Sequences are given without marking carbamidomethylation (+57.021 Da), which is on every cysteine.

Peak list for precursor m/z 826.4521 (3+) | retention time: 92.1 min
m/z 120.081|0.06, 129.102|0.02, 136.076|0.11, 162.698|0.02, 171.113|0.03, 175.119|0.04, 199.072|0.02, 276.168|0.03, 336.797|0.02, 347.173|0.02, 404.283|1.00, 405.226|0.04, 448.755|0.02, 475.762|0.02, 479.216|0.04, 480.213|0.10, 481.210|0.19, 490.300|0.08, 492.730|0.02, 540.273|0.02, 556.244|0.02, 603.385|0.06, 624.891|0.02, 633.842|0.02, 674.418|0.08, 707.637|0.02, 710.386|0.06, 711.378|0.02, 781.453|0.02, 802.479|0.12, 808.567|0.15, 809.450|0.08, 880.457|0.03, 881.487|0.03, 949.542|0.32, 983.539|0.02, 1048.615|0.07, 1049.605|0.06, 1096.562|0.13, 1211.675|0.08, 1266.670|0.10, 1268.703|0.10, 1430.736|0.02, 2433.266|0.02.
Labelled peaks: 175.119 is y1, 276.168 is y2, 490.300 is y4, 603.385 is y5, 674.418 is y6, 802.479 is y7, 949.542 is y8, 1048.615 is y9, 1211.675 is y10, 1268.703 is y11, 710.386 is b6, 809.450 is b7, 405.226 is b7 2+, 1096.562 is b10, 1266.670 is b12, 633.842 is b12 2+, 540.273 is b10-NH3 2+, 781.453 is a7, 171.113 is VA internal, 347.173 is FQA internal, 120.081 is Imm-F, 136.076 is Imm-Y
Candidate peptides: {"LRDPEVVASELGYVFQAITLTR": "very high, 99%"}
Modified residues: none | Formula: C112H181N29O34 | Theoretical neutral mass: 2476.3326 Da | Error: +0.8 ppm | Intensity explained: 47% | Cleavages seen: 13 of 21 | Species: Homo sapiens | Observed mass: 2476.334 Da | Stretches of unproven order: L1-V6, A8-E10, T19-L20

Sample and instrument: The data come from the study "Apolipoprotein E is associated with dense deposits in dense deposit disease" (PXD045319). The sample material stems from Homo sapiens. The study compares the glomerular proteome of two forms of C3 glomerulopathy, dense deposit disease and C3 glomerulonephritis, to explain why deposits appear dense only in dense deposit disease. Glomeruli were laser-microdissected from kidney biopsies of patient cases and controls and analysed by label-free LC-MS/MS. The sample: material: laser-microdissected glomeruli (FFPE kidney biopsy). Proteolysis: trypsin.